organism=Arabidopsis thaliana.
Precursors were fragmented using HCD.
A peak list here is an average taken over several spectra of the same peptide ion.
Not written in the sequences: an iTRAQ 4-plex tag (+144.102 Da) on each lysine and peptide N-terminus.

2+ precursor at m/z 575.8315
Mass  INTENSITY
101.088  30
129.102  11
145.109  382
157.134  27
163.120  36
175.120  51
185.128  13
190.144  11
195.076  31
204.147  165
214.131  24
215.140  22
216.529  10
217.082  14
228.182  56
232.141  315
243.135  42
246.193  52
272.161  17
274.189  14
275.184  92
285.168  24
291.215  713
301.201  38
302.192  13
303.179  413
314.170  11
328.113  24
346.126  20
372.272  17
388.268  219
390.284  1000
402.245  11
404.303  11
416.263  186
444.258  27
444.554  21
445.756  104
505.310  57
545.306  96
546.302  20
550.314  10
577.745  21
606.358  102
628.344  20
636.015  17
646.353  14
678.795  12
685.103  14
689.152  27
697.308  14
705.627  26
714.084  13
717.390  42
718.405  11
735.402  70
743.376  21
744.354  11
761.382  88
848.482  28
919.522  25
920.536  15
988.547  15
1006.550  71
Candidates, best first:
1. SAIETDVK (0.99)
Modified residues: only the fixed ones
Chemical formula: C44[13C]6H87N11[15N]2O17
Theoretical neutral mass: 1149.6485 Da
Share of listed intensity explained: 84%
Backbone bonds with an ion: 7 of 7
Protein: Ribosome-recycling factor, chloroplastic (RRF, Q9M1X0)
Residues: 93-100
Species: Arabidopsis thaliana
Peak assignments: y2 (390.284); y1 (291.215); b2 (303.179); cleaved tag (145.109); b1 (232.141); a3 (388.268); b3 (416.263); a1 (204.147); y4 (606.358); b4 (545.306); a2 (275.184); b6 (761.382); y5 (735.402); y3 (505.310); y5-H2O (717.390); internal IE (243.135); y6 (848.482); internal AI-CO (157.134); y7 (919.522); b2-H2O (285.168); internal ETD-H2O (328.113); internal IE-CO (215.140); b6-H2O (743.376); b5-H2O (628.344); b4 13C (546.302); internal ETD (346.126); y2-H2O (372.272); y7 13C (920.536); internal TD (217.082); b5 (646.353); y1-NH3 (274.189); internal AI (185.128); internal AIE (314.170); y5-H2O 13C (718.405)